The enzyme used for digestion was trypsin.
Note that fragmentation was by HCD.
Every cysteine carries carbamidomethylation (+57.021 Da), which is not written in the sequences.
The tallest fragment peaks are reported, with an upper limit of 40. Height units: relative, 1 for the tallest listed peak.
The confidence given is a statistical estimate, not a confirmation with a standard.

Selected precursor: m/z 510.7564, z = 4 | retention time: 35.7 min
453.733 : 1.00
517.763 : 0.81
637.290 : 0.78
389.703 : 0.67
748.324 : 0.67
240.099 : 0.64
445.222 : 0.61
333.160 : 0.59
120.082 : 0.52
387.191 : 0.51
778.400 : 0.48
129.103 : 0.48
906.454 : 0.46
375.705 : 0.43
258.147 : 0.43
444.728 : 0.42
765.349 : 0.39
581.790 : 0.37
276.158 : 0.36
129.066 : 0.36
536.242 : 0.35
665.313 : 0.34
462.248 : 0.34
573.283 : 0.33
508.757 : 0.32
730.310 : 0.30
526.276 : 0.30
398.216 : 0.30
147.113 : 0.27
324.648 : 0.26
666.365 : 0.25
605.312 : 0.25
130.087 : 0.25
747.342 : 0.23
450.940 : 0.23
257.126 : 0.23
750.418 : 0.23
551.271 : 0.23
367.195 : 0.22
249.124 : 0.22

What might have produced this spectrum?
QRHENIQQQLQTMEEK
Confidence: 0.98
Close rivals: none found

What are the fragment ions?
147.113 (y1) | 276.158 (y2) | 536.242 (y4) | 637.290 (y5) | 765.349 (y6) | 551.271 (b4) | 665.313 (b5) | 333.160 (b5^2+) | 778.400 (b6) | 389.703 (b6^2+) | 906.454 (b7) | 453.733 (b7^2+) | 517.763 (b8^2+) | 581.790 (b9^2+) | 129.103 (y1-H2O) | 130.087 (y1-NH3) | 258.147 (y2-H2O) | 387.191 (y3-H2O) | 747.342 (y6-H2O) | 748.324 (y6-NH3) | 324.648 (b5-NH3^2+) | 444.728 (b7-H2O^2+) | 445.222 (b7-NH3^2+) | 508.757 (b8-H2O^2+) | 573.283 (b9-NH3^2+) | 257.126 (internal QQ)

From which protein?
Intraflagellar transport protein 81 homolog (IFT81, Q8WYA0), residues 437 to 452.

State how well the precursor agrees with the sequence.
Computed m/z 510.7536, giving +5.4 ppm error.

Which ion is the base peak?
The signal at m/z 453.733 is annotated b7^2+: the first 7 residues (QRHENIQ), charge 2+.

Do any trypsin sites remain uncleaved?
1 missed: after R2.